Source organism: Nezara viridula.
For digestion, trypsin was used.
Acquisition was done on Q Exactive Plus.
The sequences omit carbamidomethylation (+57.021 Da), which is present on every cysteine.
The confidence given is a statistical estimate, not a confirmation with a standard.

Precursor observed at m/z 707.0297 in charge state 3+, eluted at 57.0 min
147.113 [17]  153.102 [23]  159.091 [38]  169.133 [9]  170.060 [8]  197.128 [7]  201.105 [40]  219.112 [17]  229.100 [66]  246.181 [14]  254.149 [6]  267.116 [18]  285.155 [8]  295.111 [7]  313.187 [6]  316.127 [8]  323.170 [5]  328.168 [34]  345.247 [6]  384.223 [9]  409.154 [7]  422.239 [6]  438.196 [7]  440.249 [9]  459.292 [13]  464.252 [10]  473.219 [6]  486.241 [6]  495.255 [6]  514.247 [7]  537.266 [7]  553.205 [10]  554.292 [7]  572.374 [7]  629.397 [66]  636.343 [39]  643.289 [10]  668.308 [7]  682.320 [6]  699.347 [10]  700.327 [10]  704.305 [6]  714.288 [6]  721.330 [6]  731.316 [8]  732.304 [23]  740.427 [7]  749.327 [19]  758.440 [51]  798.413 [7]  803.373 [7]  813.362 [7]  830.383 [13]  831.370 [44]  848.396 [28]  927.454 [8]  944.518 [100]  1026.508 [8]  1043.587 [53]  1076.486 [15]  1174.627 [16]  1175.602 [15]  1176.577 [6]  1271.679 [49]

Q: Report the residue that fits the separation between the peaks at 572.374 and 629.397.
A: Gap of 57.023 observed, consistent with residue mass 57.021 for glycine (G).

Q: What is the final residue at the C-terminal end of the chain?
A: Lysine, K.

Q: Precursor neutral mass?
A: Result 2118.067 Da; calc: (m/z − 1.00728) × 3.

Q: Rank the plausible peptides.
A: YMNSGPVVPMVWEGLNVVK - 0.99

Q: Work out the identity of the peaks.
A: 147.113 (y1), 246.181 (y2), 345.247 (y3), 459.292 (y4), 572.374 (y5), 629.397 (y6), 758.440 (y7), 944.518 (y8), 1043.587 (y9), 1174.627 (y10), 1271.679 (y11), 636.343 (y11++), 295.111 (b2), 409.154 (b3), 553.205 (b5), 749.327 (b7), 848.396 (b8), 1076.486 (b10), 740.427 (y7-H2O), 464.252 (y8-NH3++), 731.316 (b7-H2O), 732.304 (b7-NH3), 830.383 (b8-H2O), 831.370 (b8-NH3), 267.116 (a2), 721.330 (a7), 169.133 (int(PV-CO)), 197.128 (int(PV)), 201.105 (int(PM-CO)), 229.100 (int(PM)), 254.149 (int(GPV)), 285.155 (int(GLN)), 313.187 (int(NVV)), 316.127 (int(WE)), 328.168 (int(VPM)), 384.223 (int(GLNV)), 514.247 (int(PMVW)), 643.289 (int(PMVWE)), 159.091 (imm. W)